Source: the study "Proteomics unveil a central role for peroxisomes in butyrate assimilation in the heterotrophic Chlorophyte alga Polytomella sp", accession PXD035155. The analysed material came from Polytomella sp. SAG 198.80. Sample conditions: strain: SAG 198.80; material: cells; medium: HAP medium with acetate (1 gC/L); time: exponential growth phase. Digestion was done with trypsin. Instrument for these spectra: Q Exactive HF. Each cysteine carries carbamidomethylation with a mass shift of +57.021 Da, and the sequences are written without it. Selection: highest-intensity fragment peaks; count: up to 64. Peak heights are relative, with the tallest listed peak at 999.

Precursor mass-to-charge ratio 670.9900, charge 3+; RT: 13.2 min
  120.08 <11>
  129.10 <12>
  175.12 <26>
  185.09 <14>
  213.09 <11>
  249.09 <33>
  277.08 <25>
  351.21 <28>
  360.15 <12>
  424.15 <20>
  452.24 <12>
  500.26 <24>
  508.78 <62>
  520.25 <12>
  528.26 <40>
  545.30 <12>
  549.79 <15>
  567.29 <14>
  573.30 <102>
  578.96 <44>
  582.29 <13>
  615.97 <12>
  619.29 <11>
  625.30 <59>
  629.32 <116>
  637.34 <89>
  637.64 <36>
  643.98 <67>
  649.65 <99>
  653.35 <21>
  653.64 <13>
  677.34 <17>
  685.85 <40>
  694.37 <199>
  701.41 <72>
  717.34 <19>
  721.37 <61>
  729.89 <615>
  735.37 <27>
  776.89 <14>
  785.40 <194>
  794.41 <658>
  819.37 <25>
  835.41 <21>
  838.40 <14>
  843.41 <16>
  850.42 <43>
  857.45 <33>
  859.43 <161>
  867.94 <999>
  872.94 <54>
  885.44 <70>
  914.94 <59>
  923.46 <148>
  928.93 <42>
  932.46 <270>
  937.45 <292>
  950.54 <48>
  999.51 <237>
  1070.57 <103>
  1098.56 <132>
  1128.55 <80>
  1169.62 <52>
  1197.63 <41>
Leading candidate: M(ox)EFEANKELSDREQIR (0.99)
Mods: oxidation on M1 | Theoretical neutral mass: 2009.9477 Da | Mass error: +0.3 ppm | Intensity explained: 68% | Bonds covered: 12 of 15 | Protein match: NADH dehydrogenase [ubiquinone] 1 beta subcomplex subunit 9 (PPAR00522_LOCUS1245, A0A7S0UJY7) | Protein positions: 45-60 | Precursor neutral mass: 2009.948 Da | Order not fixed by the main ion series: S10-D11, E13-I15
What each peak is: 175.12 y1, 545.30 y4, 701.41 y5, 351.21 y5^2+, 452.24 y7^2+, 508.78 y8^2+, 573.30 y9^2+, 637.34 y10^2+, 694.37 y11^2+, 729.89 y12^2+, 794.41 y13^2+, 867.94 y14^2+, 578.96 y14^3+, 932.46 y15^2+, 277.08 b2, 424.15 b3, 685.85 y11-17^2+, 721.37 y12-17^2+, 785.40 y13-18^2+, 859.43 y14-17^2+, 923.46 y15-18^2+, 213.09 b2-64, 360.15 b3-64, 249.09 a2, 649.65 prec-64^3+, 120.08 immonium F